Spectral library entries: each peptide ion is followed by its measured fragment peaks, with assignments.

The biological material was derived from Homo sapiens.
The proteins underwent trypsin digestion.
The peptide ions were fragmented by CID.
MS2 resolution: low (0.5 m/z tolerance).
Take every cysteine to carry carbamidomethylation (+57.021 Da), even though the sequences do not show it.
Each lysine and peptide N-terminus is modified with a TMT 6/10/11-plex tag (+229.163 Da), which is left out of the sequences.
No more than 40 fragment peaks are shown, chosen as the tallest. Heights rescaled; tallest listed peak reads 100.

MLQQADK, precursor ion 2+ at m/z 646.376
230.18	28	?
333.20	9	a1
343.22	10	?
361.26	29	b1
376.28	100	y1
377.33	8	y1 13C
444.33	8	?
474.28	28	b2
475.28	6	b2 13C
491.23	13	y2
531.24	8	?
548.40	7	?
562.31	23	y3
563.23	6	y3 13C
574.27	20	a3
602.41	39	b3
611.61	9	?
624.29	12	?
628.33	27	?
629.47	9	?
637.69	49	p-18^2
690.35	20	y4
702.45	6	a4
730.26	18	b4
800.32	6	y5-18
801.46	23	b5
818.34	20	y5
819.37	6	y5 13C
916.39	95	b6
917.55	31	b6 13C
931.52	31	y6
932.57	7	y6 13C
934.61	9	?
1062.65	14	?
1133.55	15	?
1134.62	31	?
1135.55	17	?
1136.59	20	?
1137.69	21	?
1138.72	7	?
ID confidence: 0.99

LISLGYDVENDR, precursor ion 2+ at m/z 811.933
343.25	32	b1
376.28	12	?
404.26	16	y3
456.33	30	b2
489.59	18	?
543.23	24	?
547.17	35	?
632.28	95	y5
633.36	19	y5 13C
638.31	14	b4-18
656.57	27	b4
713.34	13	b5
747.26	15	y6
754.34	14	?
773.20	11	?
775.52	10	?
779.70	12	?
794.11	16	?
795.87	24	?
803.18	50	p-18^2
876.62	13	b6
967.42	38	y8
991.58	100	b7
992.66	23	b7 13C
1076.55	23	?
1077.63	16	?
1080.44	13	y9
1090.63	15	b8
1134.56	11	?
1167.59	44	y10
1168.74	14	y10 13C
1219.70	18	b9
1280.62	33	y11
1281.54	13	y11 13C
1448.80	36	b11
1449.83	22	b11 13C
1465.82	16	?
1466.84	14	?
1467.88	12	?
1468.82	18	?
ID confidence: 0.99